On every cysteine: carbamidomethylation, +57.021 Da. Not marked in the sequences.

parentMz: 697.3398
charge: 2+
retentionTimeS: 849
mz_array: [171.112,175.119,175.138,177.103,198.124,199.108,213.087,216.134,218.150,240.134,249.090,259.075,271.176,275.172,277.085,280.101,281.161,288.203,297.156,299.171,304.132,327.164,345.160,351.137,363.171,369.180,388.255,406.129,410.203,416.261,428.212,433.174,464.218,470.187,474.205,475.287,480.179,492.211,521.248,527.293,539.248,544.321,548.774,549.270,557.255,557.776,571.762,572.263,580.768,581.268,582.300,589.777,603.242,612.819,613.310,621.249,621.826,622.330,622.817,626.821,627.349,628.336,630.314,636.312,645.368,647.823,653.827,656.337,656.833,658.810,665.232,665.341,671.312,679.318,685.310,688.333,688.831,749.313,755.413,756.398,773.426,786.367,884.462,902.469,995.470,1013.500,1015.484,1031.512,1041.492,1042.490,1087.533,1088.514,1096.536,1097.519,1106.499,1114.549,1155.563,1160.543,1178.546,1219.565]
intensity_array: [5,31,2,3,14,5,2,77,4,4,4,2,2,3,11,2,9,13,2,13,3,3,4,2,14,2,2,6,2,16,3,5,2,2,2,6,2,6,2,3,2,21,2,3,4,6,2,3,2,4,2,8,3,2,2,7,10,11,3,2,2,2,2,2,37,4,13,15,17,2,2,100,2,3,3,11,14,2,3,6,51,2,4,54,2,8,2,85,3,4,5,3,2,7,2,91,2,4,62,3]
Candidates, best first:
#1 SKM[Oxidation]EEQTQQIR: confident, 99%
Modifications: oxidation on M3
Formula: C55H96N18O22S
Calculated mass: 1392.6667 Da
Mass error: -1.2 ppm
Bonds covered: 10 of 10
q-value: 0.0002
Protein: Apolipoprotein E (Apoe, P08226)
Protein positions: 251-261
Measured neutral mass: 1392.665 Da
Ions assigned:
175.119 y1
198.124 b2-H2O
199.108 b2-NH3
216.134 b2
249.090 int M[Oxidation]E-CO
259.075 int M[Oxidation]E-H2O
271.176 y2-NH3
277.085 int M[Oxidation]E
288.203 y2
299.171 b3-CH4SO
345.160 b3-H2O
363.171 b3
406.129 int M[Oxidation]EE
416.261 y3
428.212 b4-CH4SO
464.218 a4
474.205 b4-H2O
492.211 b4
527.293 y4-NH3
544.321 y4
557.255 b5-CH4SO
557.776 y9-CH4SO++
580.768 y9-H2O++
581.268 y9-NH3++
589.777 y9++
603.242 b5-H2O
621.249 b5
621.826 y10-CH4SO++
622.330 y10-CH4SO++ iso1
628.336 y5-NH3
645.368 y5
653.827 y10++
665.341 prec-CH4SO++
688.333 prec-H2O++
688.831 prec-NH3++
749.313 b6
755.413 y6-H2O
756.398 y6-NH3
773.426 y6
786.367 b7-CH4SO
884.462 y7-H2O
902.469 y7
1013.500 y8-H2O
1031.512 y8
1114.549 y9-CH4SO
1155.563 b10-CH4SO
1160.543 y9-H2O
1178.546 y9
1219.565 b10

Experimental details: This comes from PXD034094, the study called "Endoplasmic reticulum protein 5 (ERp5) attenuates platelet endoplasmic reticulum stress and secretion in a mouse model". Sample from Mus musculus. The study asks how loss of the intracellular protein disulphide isomerase ERp5 (Pdia6) affects platelet ER stress and secretion, using mice with a platelet-specific ERp5 knockout (Pf4Cre+/ERp5fl/fl) and wild-type controls. Platelet lysates and thrombin-activated releasates were profiled by label-free proteomics. Recorded for this sample: genotype: wild type; material: platelet releasate; treatment: thrombin 0.5 U/ml; time: 5 min; sex: male. Peptides were produced with trypsin as the protease. Measured on Q Exactive HF (HCD).